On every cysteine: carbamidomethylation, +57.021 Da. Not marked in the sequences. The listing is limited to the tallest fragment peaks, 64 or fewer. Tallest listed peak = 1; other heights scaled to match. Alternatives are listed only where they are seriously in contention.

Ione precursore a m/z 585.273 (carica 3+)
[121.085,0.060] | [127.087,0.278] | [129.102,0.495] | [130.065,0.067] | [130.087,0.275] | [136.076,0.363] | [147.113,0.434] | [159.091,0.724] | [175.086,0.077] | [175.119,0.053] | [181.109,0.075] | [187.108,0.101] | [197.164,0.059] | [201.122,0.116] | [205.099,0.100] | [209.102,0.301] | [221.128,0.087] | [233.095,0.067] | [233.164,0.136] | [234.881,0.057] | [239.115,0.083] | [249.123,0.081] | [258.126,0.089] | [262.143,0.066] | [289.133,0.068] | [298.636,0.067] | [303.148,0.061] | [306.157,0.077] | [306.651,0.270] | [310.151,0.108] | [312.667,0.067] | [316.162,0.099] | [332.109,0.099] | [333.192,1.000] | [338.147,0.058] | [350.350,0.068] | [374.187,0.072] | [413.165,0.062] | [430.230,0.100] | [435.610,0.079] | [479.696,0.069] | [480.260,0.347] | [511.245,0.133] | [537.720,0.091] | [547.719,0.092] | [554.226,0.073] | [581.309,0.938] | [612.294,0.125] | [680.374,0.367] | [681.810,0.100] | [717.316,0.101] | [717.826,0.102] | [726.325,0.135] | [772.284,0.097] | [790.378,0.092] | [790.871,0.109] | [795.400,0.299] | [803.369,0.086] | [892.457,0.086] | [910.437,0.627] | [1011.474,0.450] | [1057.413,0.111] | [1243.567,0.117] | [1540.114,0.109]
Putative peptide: (carb)-MKAHTMTDDVTFWK [99%]
PTMs: carbamylation on the N-terminus
Elemental formula: C77H116N20O23S2
Calculated mass: 1752.7964 Da
Bond coverage: 13 of 13
Protein: Clathrin heavy chain 1 (CLTC, Q00610)
Location: 99-112
Residues whose order the peaks leave open: none
Fragment assignments:
y_1: 147.113
y_2: 333.192
y_3: 480.260
y_4: 581.309
y_5: 680.374
y_6: 795.400
y_7: 910.437
y_8: 1011.474
y_10: 1243.567
y_12^2+: 726.325
y_13^2+: 790.378
b_2: 303.148
b_3: 374.187
b_4: 511.245
b_5: 612.294
b_5^2+: 306.651
b_9^2+: 537.720
y_1-H2O: 129.102
y_1-NH3: 130.087
y_2-NH3: 316.162
y_11-H2O^2+: 681.810
y_12-H2O^2+: 717.316
y_12-NH3^2+: 717.826
b_9-NH3: 1057.413
internal AH-CO: 181.109
internal VT: 201.122
internal TM-CO: 205.099
internal AH: 209.102
internal TF-CO: 221.128
internal TM: 233.095
internal HT: 239.115
internal TF: 249.123
internal AHT: 310.151
internal TDD: 332.109
immonium W: 159.091

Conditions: In terms of species, the sample is from Homo sapiens. Conditions of this sample: strain: LoVo. The proteins were cleaved with trypsin. Fragmentation was done with HCD.